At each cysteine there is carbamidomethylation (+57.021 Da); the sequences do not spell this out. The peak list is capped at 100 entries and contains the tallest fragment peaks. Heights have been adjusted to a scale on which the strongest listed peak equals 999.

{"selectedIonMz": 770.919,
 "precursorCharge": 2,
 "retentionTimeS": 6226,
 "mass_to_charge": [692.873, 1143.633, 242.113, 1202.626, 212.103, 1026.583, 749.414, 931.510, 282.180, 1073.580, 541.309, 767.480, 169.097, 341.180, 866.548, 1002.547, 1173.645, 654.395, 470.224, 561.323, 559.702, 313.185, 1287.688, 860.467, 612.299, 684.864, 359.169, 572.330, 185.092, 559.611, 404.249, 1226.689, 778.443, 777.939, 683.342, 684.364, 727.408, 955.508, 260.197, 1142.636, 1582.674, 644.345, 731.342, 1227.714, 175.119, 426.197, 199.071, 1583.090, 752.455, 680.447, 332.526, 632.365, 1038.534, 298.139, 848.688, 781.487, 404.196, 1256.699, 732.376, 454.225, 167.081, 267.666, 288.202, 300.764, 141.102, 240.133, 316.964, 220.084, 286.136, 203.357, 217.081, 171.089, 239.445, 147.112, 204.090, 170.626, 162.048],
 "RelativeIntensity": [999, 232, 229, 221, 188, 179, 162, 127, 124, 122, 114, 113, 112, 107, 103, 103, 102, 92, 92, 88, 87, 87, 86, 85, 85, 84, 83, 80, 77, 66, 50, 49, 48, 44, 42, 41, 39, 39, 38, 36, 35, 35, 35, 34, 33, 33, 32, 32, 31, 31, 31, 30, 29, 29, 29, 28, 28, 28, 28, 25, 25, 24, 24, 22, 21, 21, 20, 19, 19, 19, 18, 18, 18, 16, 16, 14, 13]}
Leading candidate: (carb)-IPNFCVLLHGSLK (almost certain, 99%)
Theoretical neutral mass: 1539.8232 Da
Intensity explained: 35%
Protein match: Integrator complex subunit 14 (INTS14, Q96SY0)
Location: 306-318
Stretches of unproven order: G10-S11
Assignments:
147.112: y1
260.197: y2
404.249: y4
541.309: y5
654.395: y6
767.480: y7
866.548: y8
1026.583: y9
1173.645: y10
1287.688: y11
644.345: y11^2
692.873: y12^2
684.364: y12-17^2
359.169: int. PNF

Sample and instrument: The biological material was derived from Homo sapiens. Sample conditions: strain: NB4; material: cells; medium: RPMI-1640; method: label-free nanoLC-MS/MS, Q Exactive, Top10 HCD. The enzyme used for digestion was trypsin. Tandem mass spectra were obtained by HCD.